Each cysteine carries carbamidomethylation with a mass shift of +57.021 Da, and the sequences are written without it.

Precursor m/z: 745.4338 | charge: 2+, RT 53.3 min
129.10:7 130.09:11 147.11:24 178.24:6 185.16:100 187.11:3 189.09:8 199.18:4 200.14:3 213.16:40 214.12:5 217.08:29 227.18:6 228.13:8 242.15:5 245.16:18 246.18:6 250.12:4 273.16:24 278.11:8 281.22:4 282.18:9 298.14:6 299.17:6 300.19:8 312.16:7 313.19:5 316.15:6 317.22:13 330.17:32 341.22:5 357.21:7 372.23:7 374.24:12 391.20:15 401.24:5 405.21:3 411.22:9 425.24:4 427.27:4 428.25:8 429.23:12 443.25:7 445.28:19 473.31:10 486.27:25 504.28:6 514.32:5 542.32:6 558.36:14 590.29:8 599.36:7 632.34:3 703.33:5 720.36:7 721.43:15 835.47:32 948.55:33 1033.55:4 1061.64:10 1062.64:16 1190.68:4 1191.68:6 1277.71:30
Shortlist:
  LVSELLNYIQAVK 99%
Modified residues: none
Molecular formula: C69H116N16O20
Theoretical neutral mass: 1488.8552 Da
Matched intensity: 78%
Bond coverage: 11 of 12
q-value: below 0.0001
Measured neutral mass: 1488.853 Da
Peak labels: 129.10 [y1-H2O], 130.09 [y1-NH3], 147.11 [y1], 185.16 [a2], 187.11 [int. VS], 189.09 [int. SE-CO], 199.18 [int. LL-CO], 200.14 [int. LN-CO], 213.16 [b2], 217.08 [int. SE], 227.18 [int. LL], 228.13 [int. LN], 242.15 [int. IQ], 246.18 [y2], 250.12 [int. NY-CO], 278.11 [int. NY], 282.18 [b3-H2O], 298.14 [int. VSE-H2O], 299.17 [int. QAV], 300.19 [b3], 312.16 [int. SEL-H2O], 313.19 [int. IQA], 316.15 [int. VSE], 317.22 [y3], 330.17 [int. SEL], 341.22 [int. LLN], 391.20 [int. LNY], 401.24 [a4], 405.21 [int. YIQ], 411.22 [b4-H2O], 427.27 [y4-H2O], 428.25 [y4-NH3], 429.23 [b4], 443.25 [int. SELL], 445.28 [y4], 504.28 [int. LLNY], 514.32 [a5], 542.32 [b5], 558.36 [y5], 721.43 [y6], 835.47 [y7], 948.55 [y8], 1061.64 [y9], 1190.68 [y10], 1191.68 [y10 13C], 1277.71 [y11]

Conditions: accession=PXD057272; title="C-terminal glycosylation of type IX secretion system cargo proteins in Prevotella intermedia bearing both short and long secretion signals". Organism(s): Prevotella intermedia ATCC 25611 = DSM 20706. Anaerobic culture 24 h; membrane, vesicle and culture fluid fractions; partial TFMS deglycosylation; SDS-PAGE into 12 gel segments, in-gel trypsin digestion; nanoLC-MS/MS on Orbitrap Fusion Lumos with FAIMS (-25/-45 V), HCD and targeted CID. Conditions of this sample: strain: ATCC 25611; medium: brain-heart infusion and tryptic soy broth with hemin, vitamin K and cysteine; time: 24 h growth. Protease used: trypsin. Analysis was carried out on Orbitrap Fusion Lumos.